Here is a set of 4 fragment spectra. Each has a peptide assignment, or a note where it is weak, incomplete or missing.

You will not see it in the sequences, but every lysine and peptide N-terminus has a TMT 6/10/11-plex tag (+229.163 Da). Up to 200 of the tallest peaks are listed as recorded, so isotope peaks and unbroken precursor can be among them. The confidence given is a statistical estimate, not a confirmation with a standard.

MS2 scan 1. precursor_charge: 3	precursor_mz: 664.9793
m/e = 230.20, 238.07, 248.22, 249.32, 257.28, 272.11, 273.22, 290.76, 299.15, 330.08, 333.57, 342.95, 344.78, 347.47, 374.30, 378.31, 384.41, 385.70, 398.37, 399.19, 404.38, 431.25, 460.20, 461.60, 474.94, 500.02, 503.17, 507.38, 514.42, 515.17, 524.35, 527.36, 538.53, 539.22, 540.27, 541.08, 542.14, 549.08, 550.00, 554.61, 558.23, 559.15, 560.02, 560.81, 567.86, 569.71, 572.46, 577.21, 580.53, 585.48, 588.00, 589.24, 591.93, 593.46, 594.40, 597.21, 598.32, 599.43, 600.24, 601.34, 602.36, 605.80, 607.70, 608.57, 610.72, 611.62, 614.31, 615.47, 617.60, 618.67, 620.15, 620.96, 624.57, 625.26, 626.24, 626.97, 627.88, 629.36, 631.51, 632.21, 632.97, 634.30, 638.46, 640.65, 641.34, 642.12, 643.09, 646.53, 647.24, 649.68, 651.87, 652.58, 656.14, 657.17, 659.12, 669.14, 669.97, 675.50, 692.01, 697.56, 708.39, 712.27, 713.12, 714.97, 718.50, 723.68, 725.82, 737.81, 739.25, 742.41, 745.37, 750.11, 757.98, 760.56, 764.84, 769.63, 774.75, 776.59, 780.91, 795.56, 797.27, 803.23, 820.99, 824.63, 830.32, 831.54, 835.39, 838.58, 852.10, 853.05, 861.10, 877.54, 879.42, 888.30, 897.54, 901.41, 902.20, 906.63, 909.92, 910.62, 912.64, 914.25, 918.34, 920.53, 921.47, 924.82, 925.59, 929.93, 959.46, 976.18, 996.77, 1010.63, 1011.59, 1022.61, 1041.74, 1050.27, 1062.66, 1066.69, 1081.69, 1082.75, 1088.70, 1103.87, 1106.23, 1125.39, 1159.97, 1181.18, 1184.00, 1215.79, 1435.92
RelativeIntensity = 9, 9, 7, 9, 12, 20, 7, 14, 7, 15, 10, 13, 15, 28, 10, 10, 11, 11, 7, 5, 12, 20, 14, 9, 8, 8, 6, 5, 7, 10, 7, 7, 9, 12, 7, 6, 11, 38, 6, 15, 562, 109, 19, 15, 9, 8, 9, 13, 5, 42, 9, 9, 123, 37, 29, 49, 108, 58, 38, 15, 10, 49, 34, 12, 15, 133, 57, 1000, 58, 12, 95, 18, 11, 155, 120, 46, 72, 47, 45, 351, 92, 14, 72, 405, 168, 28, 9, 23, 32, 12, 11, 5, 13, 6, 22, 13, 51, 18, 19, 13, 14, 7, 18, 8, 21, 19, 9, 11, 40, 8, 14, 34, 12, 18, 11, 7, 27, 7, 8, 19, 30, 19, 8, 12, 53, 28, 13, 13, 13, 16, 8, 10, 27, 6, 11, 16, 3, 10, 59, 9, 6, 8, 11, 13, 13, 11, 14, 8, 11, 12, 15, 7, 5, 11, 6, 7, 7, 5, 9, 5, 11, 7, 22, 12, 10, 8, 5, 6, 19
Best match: SNTT[+79.9663]PSKT[+79.9663]PGGGDR (prob. 35%); SNT[+79.9663]TPSKT[+79.9663]PGGGDR (prob. 30%); S[+79.9663]NTTPSKT[+79.9663]PGGGDR (prob. 20%)
The doubt is over which residue is modified.
Peak labels under the best match:
ion	m/z
y6	558.23
y7	739.25
y8 2+	549.08
y10 2+	640.65
b2	431.25
b7 2+	627.88
b13 2+	909.92
y2-H2O	272.11
y10-H3PO4 2+	591.93
b4-H3PO4	615.47
b6-H2O	879.42
b11-H3PO4 2+	774.75
p-H3PO4 3+	632.21
p-H2O 3+	659.12
y6 isotope	559.15

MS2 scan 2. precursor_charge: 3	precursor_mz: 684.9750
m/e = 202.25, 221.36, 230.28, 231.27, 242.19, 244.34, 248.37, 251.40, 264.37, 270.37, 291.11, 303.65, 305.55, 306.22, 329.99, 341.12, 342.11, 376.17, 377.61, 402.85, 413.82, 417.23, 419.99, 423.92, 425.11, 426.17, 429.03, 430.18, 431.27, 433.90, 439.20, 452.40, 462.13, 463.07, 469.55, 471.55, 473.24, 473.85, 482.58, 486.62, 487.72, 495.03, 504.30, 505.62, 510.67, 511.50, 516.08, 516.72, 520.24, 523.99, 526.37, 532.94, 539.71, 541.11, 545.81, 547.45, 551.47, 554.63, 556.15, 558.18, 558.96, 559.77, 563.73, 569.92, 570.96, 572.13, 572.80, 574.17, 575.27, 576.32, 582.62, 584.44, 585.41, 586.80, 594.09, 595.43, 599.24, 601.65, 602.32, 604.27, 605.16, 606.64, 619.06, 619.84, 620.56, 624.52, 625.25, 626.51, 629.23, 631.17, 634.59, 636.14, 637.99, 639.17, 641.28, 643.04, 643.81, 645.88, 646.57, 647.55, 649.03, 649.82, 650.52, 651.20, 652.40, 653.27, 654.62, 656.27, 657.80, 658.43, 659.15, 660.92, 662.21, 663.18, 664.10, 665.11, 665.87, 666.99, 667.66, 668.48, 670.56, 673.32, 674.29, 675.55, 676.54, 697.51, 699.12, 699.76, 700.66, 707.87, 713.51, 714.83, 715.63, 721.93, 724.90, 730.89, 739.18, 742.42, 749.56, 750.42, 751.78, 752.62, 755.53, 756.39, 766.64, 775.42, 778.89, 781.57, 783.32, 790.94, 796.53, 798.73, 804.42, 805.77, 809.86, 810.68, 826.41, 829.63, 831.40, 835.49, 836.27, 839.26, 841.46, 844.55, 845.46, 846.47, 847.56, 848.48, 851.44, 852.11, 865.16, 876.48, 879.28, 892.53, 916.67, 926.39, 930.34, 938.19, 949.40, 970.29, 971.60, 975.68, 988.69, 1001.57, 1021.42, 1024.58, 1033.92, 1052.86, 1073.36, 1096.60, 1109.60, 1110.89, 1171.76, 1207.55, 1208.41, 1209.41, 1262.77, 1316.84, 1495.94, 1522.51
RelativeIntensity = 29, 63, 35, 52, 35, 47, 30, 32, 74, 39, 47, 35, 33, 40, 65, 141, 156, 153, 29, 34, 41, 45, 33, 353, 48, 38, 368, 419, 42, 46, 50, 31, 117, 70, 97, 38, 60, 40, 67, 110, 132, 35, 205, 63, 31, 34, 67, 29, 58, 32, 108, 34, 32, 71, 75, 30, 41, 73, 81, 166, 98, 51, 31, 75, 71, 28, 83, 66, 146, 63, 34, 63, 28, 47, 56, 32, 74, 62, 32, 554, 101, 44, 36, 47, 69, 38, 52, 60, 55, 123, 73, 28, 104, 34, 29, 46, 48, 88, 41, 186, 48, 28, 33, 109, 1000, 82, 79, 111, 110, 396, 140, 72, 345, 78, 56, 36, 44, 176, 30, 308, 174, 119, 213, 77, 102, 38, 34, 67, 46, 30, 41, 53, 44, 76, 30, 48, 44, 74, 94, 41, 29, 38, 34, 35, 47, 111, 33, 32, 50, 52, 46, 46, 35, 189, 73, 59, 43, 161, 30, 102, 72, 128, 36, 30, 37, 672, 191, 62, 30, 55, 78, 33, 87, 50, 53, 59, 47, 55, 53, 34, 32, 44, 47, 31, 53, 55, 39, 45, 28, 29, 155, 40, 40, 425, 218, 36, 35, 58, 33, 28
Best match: RGT[+79.9663]DS[+79.9663]DGEPSSAQK (prob. 98%)
Peak labels:
ion	m/z
y1	376.17
y2	504.30
y3	575.27
y4	662.21
y6	846.47
y6 2+	423.92
y10 2+	657.80
y12 2+	805.77
b8	1207.55
b8 2+	604.27
b12 2+	775.42
b13 2+	839.26
b4-H3PO4	641.28
b6-H3PO4 2+	462.13
b10-H3PO4 2+	647.55
p-H3PO4 3+	652.40
y3 isotope	576.32
y4 isotope	663.18
y6 isotope	847.56
b8 isotope	1208.41

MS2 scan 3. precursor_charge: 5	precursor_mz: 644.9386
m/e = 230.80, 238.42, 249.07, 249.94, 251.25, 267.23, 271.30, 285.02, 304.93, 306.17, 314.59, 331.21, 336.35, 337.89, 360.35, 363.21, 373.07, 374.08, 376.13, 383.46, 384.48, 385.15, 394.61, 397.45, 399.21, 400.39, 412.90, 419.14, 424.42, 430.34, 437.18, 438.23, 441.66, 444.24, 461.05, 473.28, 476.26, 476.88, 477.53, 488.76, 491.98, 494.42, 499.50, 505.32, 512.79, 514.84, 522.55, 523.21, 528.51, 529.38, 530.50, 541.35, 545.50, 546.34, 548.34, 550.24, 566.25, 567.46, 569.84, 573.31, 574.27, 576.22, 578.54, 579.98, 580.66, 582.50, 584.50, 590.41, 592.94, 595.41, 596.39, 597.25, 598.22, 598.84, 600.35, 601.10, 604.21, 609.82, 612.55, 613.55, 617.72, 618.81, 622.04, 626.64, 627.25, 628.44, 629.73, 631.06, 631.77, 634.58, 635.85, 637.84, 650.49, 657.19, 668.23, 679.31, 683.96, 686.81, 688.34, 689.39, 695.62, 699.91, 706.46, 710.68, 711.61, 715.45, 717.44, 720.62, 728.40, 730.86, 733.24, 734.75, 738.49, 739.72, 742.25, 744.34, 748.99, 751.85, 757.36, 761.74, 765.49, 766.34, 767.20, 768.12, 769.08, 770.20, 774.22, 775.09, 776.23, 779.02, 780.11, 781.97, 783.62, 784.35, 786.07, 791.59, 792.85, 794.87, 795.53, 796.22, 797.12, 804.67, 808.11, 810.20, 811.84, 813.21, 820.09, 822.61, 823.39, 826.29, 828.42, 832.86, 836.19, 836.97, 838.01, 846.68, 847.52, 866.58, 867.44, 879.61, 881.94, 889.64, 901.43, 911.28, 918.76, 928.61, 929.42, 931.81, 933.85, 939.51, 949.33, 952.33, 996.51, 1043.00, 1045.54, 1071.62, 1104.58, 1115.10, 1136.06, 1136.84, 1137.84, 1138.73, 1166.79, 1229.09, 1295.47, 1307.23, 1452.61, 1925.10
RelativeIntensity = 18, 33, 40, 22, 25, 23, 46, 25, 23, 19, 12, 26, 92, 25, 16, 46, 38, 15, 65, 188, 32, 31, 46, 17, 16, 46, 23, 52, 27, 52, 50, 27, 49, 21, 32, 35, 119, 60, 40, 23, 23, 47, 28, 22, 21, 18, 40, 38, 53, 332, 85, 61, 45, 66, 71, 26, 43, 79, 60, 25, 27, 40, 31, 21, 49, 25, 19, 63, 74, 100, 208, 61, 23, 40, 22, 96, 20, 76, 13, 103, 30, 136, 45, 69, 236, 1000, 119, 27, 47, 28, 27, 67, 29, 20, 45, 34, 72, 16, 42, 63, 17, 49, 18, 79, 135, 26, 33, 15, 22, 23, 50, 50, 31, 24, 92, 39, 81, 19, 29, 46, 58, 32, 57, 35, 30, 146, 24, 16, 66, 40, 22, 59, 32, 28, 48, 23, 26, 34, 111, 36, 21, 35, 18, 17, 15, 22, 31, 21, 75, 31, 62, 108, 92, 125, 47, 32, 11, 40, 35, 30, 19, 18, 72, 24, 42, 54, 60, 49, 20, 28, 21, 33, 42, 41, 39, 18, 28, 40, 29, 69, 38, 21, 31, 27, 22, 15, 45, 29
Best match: TVVVHADADDLGQGGHELSKSTGNAGAR (prob. 95%)
Peak labels:
ion	m/z
y15 2+	836.19
b1	331.21
b2	430.34
b3	529.38
b4	628.44
b5	765.49
b5 2+	383.46
b7 2+	476.26
b10 2+	627.25
b15 2+	832.86
y17-H2O 3+	613.55
b14-H2O 2+	795.53
b3 isotope	530.50
b5 isotope	766.34

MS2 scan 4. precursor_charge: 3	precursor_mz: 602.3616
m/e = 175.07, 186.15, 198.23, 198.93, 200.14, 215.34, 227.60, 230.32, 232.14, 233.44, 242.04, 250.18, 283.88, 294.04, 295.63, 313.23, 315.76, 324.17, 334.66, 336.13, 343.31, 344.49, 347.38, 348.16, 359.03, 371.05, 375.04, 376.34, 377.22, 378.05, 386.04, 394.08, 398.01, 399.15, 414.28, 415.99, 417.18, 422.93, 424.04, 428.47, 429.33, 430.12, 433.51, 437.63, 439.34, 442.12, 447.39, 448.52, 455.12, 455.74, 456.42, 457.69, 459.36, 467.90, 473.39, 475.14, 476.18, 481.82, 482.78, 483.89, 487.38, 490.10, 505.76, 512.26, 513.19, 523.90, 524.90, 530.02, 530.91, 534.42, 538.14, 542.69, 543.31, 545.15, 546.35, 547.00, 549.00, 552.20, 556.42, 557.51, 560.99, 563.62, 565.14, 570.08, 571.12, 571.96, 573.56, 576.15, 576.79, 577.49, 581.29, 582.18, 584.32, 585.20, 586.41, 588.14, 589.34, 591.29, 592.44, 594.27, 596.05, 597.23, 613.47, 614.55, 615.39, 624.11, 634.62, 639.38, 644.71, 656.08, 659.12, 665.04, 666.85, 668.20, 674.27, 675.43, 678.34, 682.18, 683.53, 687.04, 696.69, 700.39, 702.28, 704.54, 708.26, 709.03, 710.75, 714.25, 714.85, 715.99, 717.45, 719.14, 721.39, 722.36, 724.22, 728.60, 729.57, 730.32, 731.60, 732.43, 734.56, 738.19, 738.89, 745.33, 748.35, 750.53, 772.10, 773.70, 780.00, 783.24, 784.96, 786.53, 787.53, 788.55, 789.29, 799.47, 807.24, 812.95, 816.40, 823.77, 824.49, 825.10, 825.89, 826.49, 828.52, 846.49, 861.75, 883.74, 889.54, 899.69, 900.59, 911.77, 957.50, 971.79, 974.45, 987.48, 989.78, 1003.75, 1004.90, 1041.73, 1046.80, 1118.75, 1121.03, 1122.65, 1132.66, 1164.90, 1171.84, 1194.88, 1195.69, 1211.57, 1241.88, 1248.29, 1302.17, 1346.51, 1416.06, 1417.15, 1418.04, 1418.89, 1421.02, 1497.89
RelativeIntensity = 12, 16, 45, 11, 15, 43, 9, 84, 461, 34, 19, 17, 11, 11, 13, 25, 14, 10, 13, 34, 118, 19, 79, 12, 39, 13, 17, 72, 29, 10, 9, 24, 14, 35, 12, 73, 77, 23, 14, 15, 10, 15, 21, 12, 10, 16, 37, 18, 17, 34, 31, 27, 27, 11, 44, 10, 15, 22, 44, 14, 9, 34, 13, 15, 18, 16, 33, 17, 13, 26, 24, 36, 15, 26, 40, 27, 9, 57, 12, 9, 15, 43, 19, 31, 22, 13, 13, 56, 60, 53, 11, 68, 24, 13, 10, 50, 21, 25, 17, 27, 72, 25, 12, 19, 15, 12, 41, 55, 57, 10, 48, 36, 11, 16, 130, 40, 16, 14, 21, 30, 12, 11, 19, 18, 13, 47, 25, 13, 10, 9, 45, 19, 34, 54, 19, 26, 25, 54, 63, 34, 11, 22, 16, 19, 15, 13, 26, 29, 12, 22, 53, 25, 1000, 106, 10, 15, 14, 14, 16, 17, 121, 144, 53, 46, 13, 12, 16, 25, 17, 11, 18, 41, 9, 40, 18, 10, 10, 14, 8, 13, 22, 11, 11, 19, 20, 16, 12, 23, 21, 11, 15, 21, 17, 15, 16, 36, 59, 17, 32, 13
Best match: LIFAGKQLEDGR (prob. 90%)
Peak labels:
ion	m/z
y2	232.14
y6	717.45
b1	343.31
b2	456.42
b4	674.27
b5	731.60
b10 2+	787.53
b5 isotope	732.43

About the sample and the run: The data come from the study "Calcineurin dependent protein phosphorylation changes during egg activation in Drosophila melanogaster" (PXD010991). The sample was sourced from Drosophila melanogaster. The study examines how the calcium-activated phosphatase calcineurin regulates protein phosphorylation and abundance during egg stimulation in Drosophila. Mature oocytes and activated unfertilized eggs from control females and from females with germline calcineurin perturbation (CanB2 knockdown or constitutively active CnA) were compared by TMT10plex-labelled global proteomics and TiO2-enriched phosphoproteomics. Experimental condition: material: mature oocytes and activated unfertilized eggs (mixed in TMT set); extract: global proteome (high-pH reversed-phase fractions combined); mixed conditions: control and calcineurin-perturbed germline, oocyte and activated egg. Cleaved with trypsin. The instrument in this experiment was Orbitrap Fusion. Low-resolution MS/MS; allow 0.5 m/z on fragment masses.